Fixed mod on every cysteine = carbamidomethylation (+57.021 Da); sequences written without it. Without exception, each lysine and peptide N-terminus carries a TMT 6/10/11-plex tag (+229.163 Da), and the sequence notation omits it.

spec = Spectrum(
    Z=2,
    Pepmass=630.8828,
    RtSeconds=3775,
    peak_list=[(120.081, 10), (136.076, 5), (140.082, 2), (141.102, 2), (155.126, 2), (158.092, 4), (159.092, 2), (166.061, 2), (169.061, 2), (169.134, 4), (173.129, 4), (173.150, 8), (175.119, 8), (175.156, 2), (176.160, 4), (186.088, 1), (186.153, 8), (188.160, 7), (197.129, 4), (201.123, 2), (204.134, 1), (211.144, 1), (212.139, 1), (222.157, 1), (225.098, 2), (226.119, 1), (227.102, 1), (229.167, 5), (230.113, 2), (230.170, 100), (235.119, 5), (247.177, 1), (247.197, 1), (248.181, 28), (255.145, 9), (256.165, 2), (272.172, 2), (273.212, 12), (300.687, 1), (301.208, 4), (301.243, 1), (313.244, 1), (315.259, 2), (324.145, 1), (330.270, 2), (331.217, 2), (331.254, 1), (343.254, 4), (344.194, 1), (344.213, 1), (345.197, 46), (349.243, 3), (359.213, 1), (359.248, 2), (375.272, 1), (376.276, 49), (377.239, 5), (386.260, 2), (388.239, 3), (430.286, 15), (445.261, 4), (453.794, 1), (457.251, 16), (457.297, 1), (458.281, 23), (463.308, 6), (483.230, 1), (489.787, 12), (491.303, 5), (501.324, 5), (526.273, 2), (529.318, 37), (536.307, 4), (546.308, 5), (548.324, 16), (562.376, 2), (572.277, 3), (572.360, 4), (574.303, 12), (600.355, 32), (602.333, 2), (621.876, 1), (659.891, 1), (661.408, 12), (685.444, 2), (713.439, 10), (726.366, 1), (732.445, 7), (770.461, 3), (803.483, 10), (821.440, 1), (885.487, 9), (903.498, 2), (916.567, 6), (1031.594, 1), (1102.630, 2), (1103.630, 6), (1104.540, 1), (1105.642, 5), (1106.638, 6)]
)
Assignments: whole tag at 230.170, y1 at 376.276, b1 at 345.197, b3 at 529.318, b4 at 600.355, b2 at 458.281, y3 at 548.324, a2 at 430.286, y4 at 661.408, y6 at 803.483, b5 at 713.439, b7 at 885.487, y5 at 732.445, y7 at 916.567, a3 at 501.324, y2 at 491.303, a4 at 572.360, b6 at 770.461, a5 at 685.444, internal LAA at 256.165, y1-NH3 at 359.248, p-H2O^2 at 621.876
Rank 1: DLAALGDK
Posterior probability: 99%
Modifications: only the fixed ones | Calculated monoisotopic mass: 1259.7491 Da | Precursor mass error: +1.5 ppm | Intensity explained: 57% | Bond coverage: 7 of 7 | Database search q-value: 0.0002 | Protein match: Spectrin alpha chain, non-erythrocytic 1 (Sptan1, P16546) | Precursor neutral mass: 1259.751 Da | Order not shown by the fragments: none

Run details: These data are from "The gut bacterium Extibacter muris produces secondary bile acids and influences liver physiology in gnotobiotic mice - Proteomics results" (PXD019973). organism=Mus musculus. Conditions of this sample: material: liver. Digestion of the proteins employed trypsin. Mass spectrometer: Q Exactive HF.